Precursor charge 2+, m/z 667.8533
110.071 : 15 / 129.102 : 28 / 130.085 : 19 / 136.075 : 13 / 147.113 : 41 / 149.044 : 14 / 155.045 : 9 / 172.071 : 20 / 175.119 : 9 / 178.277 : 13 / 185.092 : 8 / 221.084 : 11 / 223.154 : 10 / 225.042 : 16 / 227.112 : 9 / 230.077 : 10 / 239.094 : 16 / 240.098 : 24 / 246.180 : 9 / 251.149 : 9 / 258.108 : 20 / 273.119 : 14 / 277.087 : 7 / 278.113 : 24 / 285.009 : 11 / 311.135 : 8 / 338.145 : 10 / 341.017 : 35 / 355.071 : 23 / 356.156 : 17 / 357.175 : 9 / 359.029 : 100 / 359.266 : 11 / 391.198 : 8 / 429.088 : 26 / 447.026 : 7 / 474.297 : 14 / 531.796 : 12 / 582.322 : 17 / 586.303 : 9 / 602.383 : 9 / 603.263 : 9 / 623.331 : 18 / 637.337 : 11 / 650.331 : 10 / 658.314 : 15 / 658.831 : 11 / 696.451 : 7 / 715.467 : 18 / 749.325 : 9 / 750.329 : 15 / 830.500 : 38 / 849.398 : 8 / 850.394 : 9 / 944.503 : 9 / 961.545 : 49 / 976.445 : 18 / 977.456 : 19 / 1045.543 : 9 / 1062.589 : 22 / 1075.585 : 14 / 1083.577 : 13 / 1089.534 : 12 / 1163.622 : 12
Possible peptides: {"GNTTMDIKDLVK": "almost certain"}
Mass error: +0.7 ppm; Bonds covered: 10 of 11; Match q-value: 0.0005; Organism: Homo sapiens
Annotation:
- y1, 147.113
- y2, 246.180
- y3, 359.266
- y4, 474.297
- y5, 602.383
- y6, 715.467
- y7, 830.500
- y8, 961.545
- y9, 1062.589
- y9²⁺, 531.796
- y10, 1163.622
- y10²⁺, 582.322
- b2, 172.071
- b3, 273.119
- b9, 976.445
- b10, 1089.534
- y1-H2O, 129.102
- y1-NH3, 130.085
- y8-NH3, 944.503
- y9-NH3, 1045.543
- b2-NH3, 155.045
- b4-H2O, 356.156
- b9 isotope, 977.456

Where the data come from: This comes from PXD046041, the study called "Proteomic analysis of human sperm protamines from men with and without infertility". Origin (species): Homo sapiens. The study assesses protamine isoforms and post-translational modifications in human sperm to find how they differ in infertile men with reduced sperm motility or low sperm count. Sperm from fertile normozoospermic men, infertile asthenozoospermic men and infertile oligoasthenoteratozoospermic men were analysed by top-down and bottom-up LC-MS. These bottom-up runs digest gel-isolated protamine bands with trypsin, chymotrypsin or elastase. Recorded for this sample: material: sperm; extract: acid-extracted protamines, gel bands of protamine 1 and 2. Peptides were generated by digestion with trypsin. Spectrometer: Orbitrap Fusion Lumos.